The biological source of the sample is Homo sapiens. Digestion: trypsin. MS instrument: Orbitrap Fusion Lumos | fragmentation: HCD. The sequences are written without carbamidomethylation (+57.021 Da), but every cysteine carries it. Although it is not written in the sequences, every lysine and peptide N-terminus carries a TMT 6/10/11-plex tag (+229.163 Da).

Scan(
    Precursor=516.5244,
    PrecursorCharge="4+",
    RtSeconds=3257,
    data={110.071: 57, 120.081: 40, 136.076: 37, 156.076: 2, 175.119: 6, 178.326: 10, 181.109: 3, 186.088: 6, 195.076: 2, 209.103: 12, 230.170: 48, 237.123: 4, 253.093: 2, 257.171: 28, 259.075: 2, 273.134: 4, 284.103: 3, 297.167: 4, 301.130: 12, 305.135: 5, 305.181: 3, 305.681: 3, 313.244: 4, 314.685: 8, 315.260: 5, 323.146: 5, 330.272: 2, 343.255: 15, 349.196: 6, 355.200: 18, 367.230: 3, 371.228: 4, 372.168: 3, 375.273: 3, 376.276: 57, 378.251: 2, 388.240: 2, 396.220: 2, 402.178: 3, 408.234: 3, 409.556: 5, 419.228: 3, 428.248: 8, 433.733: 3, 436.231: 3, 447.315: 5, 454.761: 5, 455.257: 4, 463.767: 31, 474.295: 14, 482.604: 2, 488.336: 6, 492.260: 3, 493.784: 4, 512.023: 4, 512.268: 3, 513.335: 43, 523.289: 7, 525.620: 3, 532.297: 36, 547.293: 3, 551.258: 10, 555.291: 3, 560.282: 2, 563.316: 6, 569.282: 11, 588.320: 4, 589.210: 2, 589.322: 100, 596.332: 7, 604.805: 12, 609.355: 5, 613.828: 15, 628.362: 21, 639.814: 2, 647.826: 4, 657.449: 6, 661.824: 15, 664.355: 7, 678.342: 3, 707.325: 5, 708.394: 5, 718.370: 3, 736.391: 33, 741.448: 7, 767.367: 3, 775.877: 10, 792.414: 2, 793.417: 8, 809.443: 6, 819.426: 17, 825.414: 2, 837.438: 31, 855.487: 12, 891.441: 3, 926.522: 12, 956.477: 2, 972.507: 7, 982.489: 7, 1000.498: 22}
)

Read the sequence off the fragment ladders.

For precursor m/z 516.5244 and charge 4+: neutral mass 2062.068 Da.

y series read C-terminus first; origin at water plus a proton (19.018):
y1 376.276: +357.258 = K(+229.16)
y2 513.335: +137.059 = H
y3 628.362: +115.027 = D
y4 741.448: +113.086 = L/I
y5 855.487: +114.039 = N
y6 926.522: +71.035 = A
From the last y ion up to MH+: 1136.55 = a gap, not read here

Starting from a proton (1.007), the b series reads from the N-terminus:
b1 343.255: +342.248 = L/I with the terminal +229.16
b2 474.295: +131.040 = M
b3 589.322: +115.027 = D
b4 736.391: +147.069 = F
b5 837.438: +101.047 = T
b6 1000.498: +163.060 = Y

From b 1000.498, y 926.522 and the neutral mass: 137.06 = H

Spectrum assigned to LMDFTYHANIDHK (calc. 2062.071 Da). Note that the steps do not separate L from I.

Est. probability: 99%
Ion assignments:
b(3)+ 589.32
H immonium 110.07
y(1)+ 376.28
intact tag 230.17
y(2)+ 513.34
F immonium 120.08
Y immonium 136.08
y(7)++ 532.30
b(4)+ 736.39
b(5)+ 837.44
y(6)++ 463.77
y(2)++ 257.17
b(6)+ 1000.50
y(3)+ 628.36
y(7)+++ 355.20
b(5)-H2O+ 819.43
b(9)++ 661.82
b(1)+ 343.26
y(8)++ 613.83
b(2)+ 474.30
y(5)+ 855.49
y(6)+ 926.52
b(8)++ 604.81
internal HA 209.10
internal YH 301.13
b(7)++ 569.28
b(11)++ 775.88
y(3)++ 314.69
y(5)++ 428.25
y(9)++ 664.36
b(6)-H2O+ 982.49
y(4)+ 741.45
y(7)-H2O++ 523.29
a(6)+ 972.51
a(5)+ 809.44
internal AN 186.09
y(8)+++ 409.56
a(4)+ 708.39
internal HAN 323.15
y(6)-H2O++ 454.76
a(1)+ 315.26
y(4)++ 371.23
precursor-H2O++++ 512.02
internal YH-CO 273.13
y(6)-NH3++ 455.26
internal HA-CO 181.11
b(10)++ 718.37
internal HANI 436.23
internal YHA 372.17
y(3)-H2O++ 305.68
b(11)-NH3++ 767.37
y(10)+++ 492.26
precursor-NH3++++ 512.27
internal TYH 402.18
b(7)-H2O++ 560.28
internal DH 253.09